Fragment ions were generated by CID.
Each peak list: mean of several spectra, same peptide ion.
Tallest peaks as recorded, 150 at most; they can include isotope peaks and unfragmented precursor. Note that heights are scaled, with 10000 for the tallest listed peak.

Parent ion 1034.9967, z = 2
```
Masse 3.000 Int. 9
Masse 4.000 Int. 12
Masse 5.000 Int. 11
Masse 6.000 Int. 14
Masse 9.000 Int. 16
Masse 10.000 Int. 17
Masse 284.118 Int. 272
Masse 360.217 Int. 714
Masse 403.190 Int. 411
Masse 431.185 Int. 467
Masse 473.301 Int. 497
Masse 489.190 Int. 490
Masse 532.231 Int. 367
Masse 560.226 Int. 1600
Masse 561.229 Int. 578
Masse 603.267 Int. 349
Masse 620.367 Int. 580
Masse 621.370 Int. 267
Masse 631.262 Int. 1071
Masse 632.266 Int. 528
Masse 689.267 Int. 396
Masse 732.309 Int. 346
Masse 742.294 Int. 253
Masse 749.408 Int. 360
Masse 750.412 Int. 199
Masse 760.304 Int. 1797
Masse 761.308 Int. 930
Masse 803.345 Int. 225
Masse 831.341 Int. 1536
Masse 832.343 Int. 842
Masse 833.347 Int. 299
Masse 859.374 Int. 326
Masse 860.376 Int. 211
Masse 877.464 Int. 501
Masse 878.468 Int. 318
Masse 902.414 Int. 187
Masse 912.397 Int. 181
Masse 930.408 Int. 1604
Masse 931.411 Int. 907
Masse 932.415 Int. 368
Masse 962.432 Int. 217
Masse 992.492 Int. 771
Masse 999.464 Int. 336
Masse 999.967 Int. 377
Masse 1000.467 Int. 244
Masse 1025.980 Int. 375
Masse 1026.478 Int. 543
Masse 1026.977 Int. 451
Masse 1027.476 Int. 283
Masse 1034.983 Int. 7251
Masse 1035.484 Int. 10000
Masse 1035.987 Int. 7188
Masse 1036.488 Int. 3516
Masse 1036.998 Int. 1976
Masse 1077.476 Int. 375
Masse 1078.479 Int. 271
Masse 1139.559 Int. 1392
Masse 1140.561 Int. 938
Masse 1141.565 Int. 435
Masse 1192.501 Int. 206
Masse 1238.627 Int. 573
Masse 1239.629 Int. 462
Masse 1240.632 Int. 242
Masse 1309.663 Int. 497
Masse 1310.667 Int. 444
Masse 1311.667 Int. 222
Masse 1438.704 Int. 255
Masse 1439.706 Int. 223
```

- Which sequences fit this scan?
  {"APDFEAEAVFDQEFINVK": "99%"}

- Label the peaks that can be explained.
  b3 284.118, y3 360.217, a4 403.190, b4 431.185, y4 473.301, internal PDFE 489.190, a5 532.231, b5 560.226, b5 isotope 561.229, a6 603.267, y5 620.367, y5 isotope 621.370, b6 631.262, b6 isotope 632.266, internal PDFEAE 689.267, a7 732.309, b7-H2O 742.294, y6 749.408, y6 isotope 750.412, b7 760.304, b7 isotope 761.308, a8 803.345, b8 831.341, b8 isotope 832.343, b8 2nd isotope 833.347, y7 877.464, y7 isotope 878.468, a9 902.414, b9-H2O 912.397, b9 930.408, b9 isotope 931.411, b9 2nd isotope 932.415, y8 992.492, y17++ 999.464, y17++ isotope 999.967, y17++ 2nd isotope 1000.467, p-H2O++ 1025.980, p-NH3++ 1026.478, p-NH3++ isotope 1026.977, p-NH3++ 2nd isotope 1027.476, p++ 1034.983, p++ isotope 1035.484, p++ 2nd isotope 1035.987, p++ 3rd isotope 1036.488, b10 1077.476, b10 isotope 1078.479, y9 1139.559, y9 isotope 1140.561, y9 2nd isotope 1141.565, b11 1192.501, y10 1238.627, y10 isotope 1239.629, y10 2nd isotope 1240.632, y11 1309.663, y11 isotope 1310.667, y11 2nd isotope 1311.667, y12 1438.704, y12 isotope 1439.706

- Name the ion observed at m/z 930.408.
  The ion b9 gives the peak at m/z 930.408; it corresponds to the first 9 residues (APDFEAEAV), charge 1+.